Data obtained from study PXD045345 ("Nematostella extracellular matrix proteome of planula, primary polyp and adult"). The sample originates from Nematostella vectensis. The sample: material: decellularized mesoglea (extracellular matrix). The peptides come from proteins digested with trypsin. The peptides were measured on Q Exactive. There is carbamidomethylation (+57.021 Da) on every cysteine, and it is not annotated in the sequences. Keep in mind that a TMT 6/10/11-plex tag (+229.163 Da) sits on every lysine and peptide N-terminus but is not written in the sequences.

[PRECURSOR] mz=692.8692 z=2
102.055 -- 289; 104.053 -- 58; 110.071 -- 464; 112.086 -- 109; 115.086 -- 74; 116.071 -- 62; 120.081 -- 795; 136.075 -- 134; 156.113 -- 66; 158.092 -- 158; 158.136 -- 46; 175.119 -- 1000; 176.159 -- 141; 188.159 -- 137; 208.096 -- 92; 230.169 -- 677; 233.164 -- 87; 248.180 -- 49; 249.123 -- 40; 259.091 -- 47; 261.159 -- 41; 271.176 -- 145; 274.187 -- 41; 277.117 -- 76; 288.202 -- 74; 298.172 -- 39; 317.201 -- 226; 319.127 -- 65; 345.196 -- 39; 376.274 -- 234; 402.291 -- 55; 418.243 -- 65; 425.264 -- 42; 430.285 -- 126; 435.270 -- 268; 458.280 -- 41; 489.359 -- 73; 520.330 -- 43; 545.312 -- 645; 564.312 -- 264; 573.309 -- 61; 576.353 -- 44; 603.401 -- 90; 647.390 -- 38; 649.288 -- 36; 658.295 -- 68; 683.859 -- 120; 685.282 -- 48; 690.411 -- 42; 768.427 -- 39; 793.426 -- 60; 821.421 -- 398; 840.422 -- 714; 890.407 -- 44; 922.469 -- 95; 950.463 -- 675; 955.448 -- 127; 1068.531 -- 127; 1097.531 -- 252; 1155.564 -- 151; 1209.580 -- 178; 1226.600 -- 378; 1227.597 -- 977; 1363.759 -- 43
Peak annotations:
y1 +R: 175.119
y2 +L: 288.202
y3 +F: 435.270
y4 +E: 564.312
y6 +FE: 840.422
y7 +D: 955.448
y8 +L: 1068.531
b1 +S: 317.201
b2 +L: 430.285
b3 +D: 545.312
b5 +FE: 821.421
b6 +E: 950.463
b7 +F: 1097.531
y1-NH3: 158.092
y2-NH3: 271.176
y3-NH3: 418.243
a2: 402.291
a5: 793.426
a6: 922.469
precursor-H2O++: 683.859
internal-FL-CO: 233.164
internal-FE-CO: 249.123
internal-EE: 259.091
internal-FL: 261.159
internal-FE: 277.117
imm(E): 102.055
imm(R-NH3): 112.086
imm(F): 120.081
cleaved tag: 230.169
Candidate: SLDFEEFLR
Conf.: secure, 99%
Competing matches: n/a
Modifications: only the fixed ones; Molecular formula: C61[13C]4H98N13[15N]O19; Theoretical neutral mass: 1383.7237 Da; Bonds covered: 7 of 8; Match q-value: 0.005; Taxon: Nematostella vectensis; Cleavage: one end was not made by the enzyme